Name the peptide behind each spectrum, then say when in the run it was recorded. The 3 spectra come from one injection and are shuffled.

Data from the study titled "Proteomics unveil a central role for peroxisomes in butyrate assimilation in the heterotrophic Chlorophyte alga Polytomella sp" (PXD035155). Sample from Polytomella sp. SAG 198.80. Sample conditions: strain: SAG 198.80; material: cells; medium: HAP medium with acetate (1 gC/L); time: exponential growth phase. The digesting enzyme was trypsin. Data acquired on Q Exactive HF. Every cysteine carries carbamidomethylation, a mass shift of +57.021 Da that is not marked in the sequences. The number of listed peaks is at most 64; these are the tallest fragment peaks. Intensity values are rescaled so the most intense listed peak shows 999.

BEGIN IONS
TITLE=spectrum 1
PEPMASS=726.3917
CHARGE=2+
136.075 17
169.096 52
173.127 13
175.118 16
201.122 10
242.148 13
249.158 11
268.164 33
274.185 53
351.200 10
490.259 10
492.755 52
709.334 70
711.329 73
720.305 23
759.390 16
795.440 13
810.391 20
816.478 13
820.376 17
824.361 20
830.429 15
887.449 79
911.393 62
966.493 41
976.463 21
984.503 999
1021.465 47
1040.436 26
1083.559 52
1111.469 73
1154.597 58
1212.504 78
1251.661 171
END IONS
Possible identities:
1. TVPAVPGAQEIDVR (confidence 99%)
Ions assigned:
984.503 → y9
1251.661 → y12
887.449 → y8
1154.597 → y11
274.185 → y2
169.096 → internal-PA
1083.559 → y10
492.755 → y9++
966.493 → y9-H2O
268.164 → internal-VPA
759.390 → y6
175.118 → y1
830.429 → y7
173.127 → a2
201.122 → b2
351.200 → b4-H2O
RT: 26.1 min

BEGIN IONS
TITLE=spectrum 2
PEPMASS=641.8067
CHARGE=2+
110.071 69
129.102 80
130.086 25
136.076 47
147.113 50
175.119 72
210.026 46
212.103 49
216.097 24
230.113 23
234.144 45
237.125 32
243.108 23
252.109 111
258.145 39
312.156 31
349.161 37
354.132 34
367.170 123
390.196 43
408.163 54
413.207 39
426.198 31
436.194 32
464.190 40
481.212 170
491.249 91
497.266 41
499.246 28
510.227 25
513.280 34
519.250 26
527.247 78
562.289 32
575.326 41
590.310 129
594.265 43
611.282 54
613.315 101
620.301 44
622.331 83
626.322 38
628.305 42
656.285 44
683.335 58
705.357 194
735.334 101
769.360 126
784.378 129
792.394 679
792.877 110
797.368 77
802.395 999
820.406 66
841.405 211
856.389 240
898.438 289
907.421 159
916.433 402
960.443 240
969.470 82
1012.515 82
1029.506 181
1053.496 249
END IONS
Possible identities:
1. TQHNPDVTNEK (confidence 99%)
Ions assigned:
802.395 → y7
916.433 → y8
898.438 → y8-H2O
1053.496 → y9
481.212 → b4
590.310 → y5
784.378 → y7-H2O
367.170 → b3
252.109 → internal-HN
491.249 → y4
129.102 → y1-H2O
527.247 → y9++
110.071 → immonium H
147.113 → y1
212.103 → b2-H2O
656.285 → internal-PDVTNE
390.196 → y3
464.190 → b4-NH3
258.145 → y2-H2O
349.161 → b3-H2O
312.156 → internal-PDV
426.198 → internal-NPDV
130.086 → y1-NH3
216.097 → internal-TN
230.113 → b2
RT: 13.4 min

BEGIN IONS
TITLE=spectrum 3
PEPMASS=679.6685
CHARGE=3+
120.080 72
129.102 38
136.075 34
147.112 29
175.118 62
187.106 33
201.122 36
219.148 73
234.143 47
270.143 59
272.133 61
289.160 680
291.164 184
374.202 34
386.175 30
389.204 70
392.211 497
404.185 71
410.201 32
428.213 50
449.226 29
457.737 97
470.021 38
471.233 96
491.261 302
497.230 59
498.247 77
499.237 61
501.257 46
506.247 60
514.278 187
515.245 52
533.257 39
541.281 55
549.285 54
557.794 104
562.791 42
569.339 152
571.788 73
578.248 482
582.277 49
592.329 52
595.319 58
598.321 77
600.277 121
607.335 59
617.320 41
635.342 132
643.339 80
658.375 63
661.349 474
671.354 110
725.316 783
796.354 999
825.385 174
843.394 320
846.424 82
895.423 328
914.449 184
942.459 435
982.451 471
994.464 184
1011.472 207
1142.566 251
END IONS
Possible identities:
1. FVDHTKDVLSVAFSSN[Deamidated]NR (confidence 99%)
Ions assigned:
796.354 → y7
725.316 → y6
289.160 → y2
578.248 → y5
982.451 → y9
942.459 → b8
895.423 → y8
843.394 → b7
1142.566 → b10
825.385 → b7-H2O
600.277 → b5
219.148 → a2
571.788 → b10++
120.080 → immonium F
404.185 → y3
175.118 → y1
272.133 → y2-NH3
562.791 → b10-H2O++
201.122 → internal-LS
187.106 → internal-SV
386.175 → y3-H2O
RT: 28.8 min